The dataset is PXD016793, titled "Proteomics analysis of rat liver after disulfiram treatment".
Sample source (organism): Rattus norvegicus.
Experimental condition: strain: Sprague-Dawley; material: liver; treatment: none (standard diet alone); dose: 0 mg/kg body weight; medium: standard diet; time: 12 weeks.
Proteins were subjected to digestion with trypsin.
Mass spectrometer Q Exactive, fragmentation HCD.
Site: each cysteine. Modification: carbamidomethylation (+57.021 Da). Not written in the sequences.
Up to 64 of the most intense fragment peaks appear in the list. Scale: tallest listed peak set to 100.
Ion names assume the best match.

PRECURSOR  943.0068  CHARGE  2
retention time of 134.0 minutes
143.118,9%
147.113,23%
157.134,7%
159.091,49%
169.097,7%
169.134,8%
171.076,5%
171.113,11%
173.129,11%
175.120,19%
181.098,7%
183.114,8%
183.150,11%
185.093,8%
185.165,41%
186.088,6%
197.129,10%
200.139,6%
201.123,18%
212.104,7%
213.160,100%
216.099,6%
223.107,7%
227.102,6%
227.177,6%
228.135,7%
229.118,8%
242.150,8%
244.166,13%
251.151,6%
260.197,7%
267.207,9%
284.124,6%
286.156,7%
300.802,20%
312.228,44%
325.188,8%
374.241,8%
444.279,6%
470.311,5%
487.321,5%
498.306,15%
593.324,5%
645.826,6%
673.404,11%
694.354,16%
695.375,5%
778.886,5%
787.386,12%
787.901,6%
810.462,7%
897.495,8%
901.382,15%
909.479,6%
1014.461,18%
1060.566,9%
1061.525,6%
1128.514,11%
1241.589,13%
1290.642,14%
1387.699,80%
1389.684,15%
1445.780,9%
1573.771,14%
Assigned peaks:
- 147.113: y1 +K
- 260.197: y2 +I
- 374.241: y3 +N
- 487.321: y4 +I
- 673.404: y5 +W
- 810.462: y6 +H
- 897.495: y7 +S
- 1060.566: y8 +Y
- 1290.642: y10 +TE
- 645.826: y10++
- 1387.699: y11 +P
- 694.354: y11++
- 1573.771: y12 +W
- 787.386: y12++
- 213.160: b2 +VL
- 312.228: b3 +V
- 498.306: b4 +W
- 778.886: y12-NH3++
- 185.165: a2
- 470.311: a4
- 200.139: int. IN-CO
- 228.135: int. IN
- 286.156: int. VW
- 159.091: immonium W
ID: VLVWPTEYSHWINIK
Confidence in the match: 99%
Calculated monoisotopic mass: 1883.9934 Da
Backbone bonds with an ion: 12 of 14
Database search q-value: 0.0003
Source protein: UDP-glucuronosyltransferase 2B1 (Ugt2b1, P09875)
Species: Rattus norvegicus
Residues the ladder does not order: V1-L2, T6-E7